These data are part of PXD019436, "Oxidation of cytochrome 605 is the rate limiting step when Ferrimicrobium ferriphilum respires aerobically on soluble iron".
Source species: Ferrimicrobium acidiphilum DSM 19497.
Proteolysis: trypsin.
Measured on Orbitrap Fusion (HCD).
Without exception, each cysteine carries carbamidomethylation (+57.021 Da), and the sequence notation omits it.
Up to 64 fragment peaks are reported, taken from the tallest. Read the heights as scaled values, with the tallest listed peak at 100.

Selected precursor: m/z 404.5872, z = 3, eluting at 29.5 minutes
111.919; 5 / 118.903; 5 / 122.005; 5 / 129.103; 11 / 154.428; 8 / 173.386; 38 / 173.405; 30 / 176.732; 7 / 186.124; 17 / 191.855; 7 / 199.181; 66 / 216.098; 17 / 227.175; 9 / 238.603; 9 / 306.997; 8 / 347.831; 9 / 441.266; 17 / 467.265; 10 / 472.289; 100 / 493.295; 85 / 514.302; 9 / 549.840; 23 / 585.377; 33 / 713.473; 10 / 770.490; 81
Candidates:
1. LISQGKLPLSR (confidence 99%)
Modifications: none
Chemical formula: C54H98N16O15
Matched intensity: 74%
Bonds covered: 6 of 10
Protein: Molybdate ABC transporter periplasmic substrate-binding protein (FEAC_29540, A0A0D8FQA8)
Position in protein: 118-128
Organism: Ferrimicrobium acidiphilum
Observed mass: 1210.740 Da
Order not fixed by the main ion series: S3-Q4, P8-R11
Explained peaks: 186.124 GK internal, 199.181 a2, 216.098 SQ internal, 227.175 b2, 441.266 y8-17^2+, 472.289 y4, 493.295 y9^2+, 549.840 y10^2+, 585.377 y5, 713.473 y6, 770.490 y7